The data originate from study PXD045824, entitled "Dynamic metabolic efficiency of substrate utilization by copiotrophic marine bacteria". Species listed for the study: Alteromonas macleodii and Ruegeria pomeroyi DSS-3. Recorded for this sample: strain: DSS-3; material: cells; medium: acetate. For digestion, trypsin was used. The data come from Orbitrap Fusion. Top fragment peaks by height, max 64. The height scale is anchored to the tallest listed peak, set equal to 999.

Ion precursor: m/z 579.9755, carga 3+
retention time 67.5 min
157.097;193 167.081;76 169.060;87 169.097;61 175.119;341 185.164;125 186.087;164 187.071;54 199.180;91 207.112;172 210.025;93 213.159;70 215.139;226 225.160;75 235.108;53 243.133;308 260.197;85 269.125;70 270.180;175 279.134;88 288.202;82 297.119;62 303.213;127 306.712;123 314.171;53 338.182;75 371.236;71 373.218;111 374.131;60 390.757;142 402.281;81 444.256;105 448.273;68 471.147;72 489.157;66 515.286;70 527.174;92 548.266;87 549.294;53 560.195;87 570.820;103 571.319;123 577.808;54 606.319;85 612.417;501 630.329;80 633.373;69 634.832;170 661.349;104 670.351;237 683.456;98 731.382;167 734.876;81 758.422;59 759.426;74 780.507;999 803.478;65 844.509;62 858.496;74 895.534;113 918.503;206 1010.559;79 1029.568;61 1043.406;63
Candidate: GVLEAGGGSDDPAPLVKR
Probability: 0.99
Could also be: nothing close
Modified residues: none
Calculated mass: 1736.9057 Da
Precursor error: -0.6 ppm
Cleavages seen: 15 of 17
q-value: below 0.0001
Protein: YicC family protein (SPO1944, Q5LS26)
Protein's organism: Ruegeria pomeroyi
Observed mass: 1736.905 Da
What each peak is: y7 780.507, y5 612.417, y1 175.119, internal-LE 243.133, y14 2+ 670.351, internal-LE-CO 215.139, b2 157.097, b3 270.180, y13 2+ 634.832, internal-AGG 186.087, y7 2+ 390.757, y2 303.213, internal-VL-CO 185.164, y5 2+ 306.712, y8 895.534, y14-H2O 2+ 661.349, y6 683.456, y12 2+ 606.319, y3 402.281, y15 2+ 734.876, y9 1010.559, internal-VL 213.159, y8 2+ 448.273, internal-PA 169.097, y11 2+ 577.808, y10 2+ 549.294, internal-LEA 314.171